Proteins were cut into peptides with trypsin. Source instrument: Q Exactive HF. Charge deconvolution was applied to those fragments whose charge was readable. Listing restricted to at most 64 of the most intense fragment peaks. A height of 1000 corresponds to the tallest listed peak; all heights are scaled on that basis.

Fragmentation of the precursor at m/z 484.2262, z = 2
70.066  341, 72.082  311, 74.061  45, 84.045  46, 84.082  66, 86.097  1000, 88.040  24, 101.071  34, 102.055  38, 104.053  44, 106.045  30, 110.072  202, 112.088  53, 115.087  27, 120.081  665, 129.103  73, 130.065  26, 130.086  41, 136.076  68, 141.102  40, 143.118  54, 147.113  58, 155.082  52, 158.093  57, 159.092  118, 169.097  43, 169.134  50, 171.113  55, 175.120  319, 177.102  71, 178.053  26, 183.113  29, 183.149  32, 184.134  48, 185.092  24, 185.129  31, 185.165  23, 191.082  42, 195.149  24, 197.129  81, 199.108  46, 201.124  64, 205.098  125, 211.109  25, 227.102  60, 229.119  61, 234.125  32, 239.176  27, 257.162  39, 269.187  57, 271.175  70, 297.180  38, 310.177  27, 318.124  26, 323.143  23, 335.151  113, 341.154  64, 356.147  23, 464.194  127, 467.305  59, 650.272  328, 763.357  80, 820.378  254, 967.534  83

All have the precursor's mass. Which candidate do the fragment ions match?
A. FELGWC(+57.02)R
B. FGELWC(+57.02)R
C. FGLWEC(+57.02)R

C
Count the b and y ions that match: 3 for A, 5 for B and 7 for C.

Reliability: 99%
Fragment annotation:
- immonium L/I, 86.097
- immonium F, 120.081
- y4, 650.272
- y1, 175.120
- y6, 820.378
- y3, 464.194
- b2, 205.098
- immonium W, 159.092
- y2, 335.151
- y5, 763.357
- a2, 177.102
- y1-NH3, 158.093
- internal GL, 171.113
- internal GL-CO, 143.118
- immonium R-NH3, 112.088
- immonium E-H2O, 84.045
- immonium E, 102.055
- y2-NH3, 318.124